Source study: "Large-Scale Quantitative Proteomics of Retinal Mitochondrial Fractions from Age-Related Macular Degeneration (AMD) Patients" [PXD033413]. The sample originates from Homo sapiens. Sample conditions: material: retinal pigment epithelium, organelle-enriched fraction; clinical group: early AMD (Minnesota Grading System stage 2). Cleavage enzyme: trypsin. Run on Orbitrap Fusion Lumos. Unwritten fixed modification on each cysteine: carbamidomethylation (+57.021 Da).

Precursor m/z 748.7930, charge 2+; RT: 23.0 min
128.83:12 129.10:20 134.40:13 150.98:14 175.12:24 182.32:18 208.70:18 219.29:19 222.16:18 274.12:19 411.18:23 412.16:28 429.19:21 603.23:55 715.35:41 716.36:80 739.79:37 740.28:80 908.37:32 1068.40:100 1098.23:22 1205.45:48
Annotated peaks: 175.12 y1+, 274.12 b2-H2O+, 411.18 b3-H2O+, 412.16 b3-NH3+, 429.19 b3+, 603.23 y9++, 739.79 prec-H2O++, 740.28 prec-NH3++, 908.37 y7+, 1068.40 y8+, 1205.45 y9+
Rank 1: QYHCENCGICR
Reliability: 90%
Elemental formula: C58H89N21O20S3
Calculated mass: 1495.5755 Da
Bond coverage: 4 of 10
From protein: RING finger and CHY zinc finger domain-containing protein 1 (RCHY1, Q96PM5)
Location: 99-109
Taxon: Homo sapiens
Residues whose order the peaks leave open: Q1-Y2, E5-C10